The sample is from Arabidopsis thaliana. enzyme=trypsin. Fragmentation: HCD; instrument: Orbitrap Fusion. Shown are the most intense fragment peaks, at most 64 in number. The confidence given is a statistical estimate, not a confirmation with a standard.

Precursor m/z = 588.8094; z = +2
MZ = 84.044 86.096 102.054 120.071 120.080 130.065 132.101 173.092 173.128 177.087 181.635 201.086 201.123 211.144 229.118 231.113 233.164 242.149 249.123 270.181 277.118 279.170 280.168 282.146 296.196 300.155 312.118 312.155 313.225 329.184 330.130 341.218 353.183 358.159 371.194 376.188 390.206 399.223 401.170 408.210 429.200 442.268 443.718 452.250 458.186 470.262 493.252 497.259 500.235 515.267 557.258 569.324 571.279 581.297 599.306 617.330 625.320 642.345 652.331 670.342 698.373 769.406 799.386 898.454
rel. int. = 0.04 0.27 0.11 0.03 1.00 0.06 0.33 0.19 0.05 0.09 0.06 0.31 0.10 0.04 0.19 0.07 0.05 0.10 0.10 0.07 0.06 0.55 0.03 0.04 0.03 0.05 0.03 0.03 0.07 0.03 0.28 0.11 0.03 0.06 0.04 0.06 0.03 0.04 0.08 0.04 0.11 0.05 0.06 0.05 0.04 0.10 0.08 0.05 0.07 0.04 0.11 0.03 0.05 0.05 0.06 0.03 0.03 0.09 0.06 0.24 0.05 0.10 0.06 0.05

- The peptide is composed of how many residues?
  Peptide length = 11 residues.

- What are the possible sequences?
  * AEEVAGLVEFL (prob. 0.99)

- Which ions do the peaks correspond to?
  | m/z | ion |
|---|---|
| 84.04 | E-H2O immonium |
| 86.10 | L/I immonium |
| 102.05 | E immonium |
| 120.08 | F immonium |
| 132.10 | y1 |
| 173.09 | a2 |
| 201.09 | b2 |
| 201.12 | EV-CO internal |
| 229.12 | EV internal |
| 242.15 | AGL internal |
| 249.12 | EF-CO internal |
| 270.18 | GLV internal |
| 277.12 | EF internal |
| 279.17 | y2 |
| 282.15 | EVA-H2O internal |
| 300.16 | EVA internal |
| 312.12 | b3-H2O |
| 330.13 | b3 |
| 341.22 | VAGL internal |
| 358.16 | EEV internal |
| 376.19 | VEF internal |
| 390.21 | y3-H2O |
| 399.22 | GLVE internal |
| 408.21 | y3 |
| 429.20 | b4 |
| 500.24 | b5 |
| 557.26 | b6 |
| 642.35 | a7 |
| 652.33 | b7-H2O |
| 670.34 | b7 |
| 769.41 | b8 |
| 898.45 | b9 |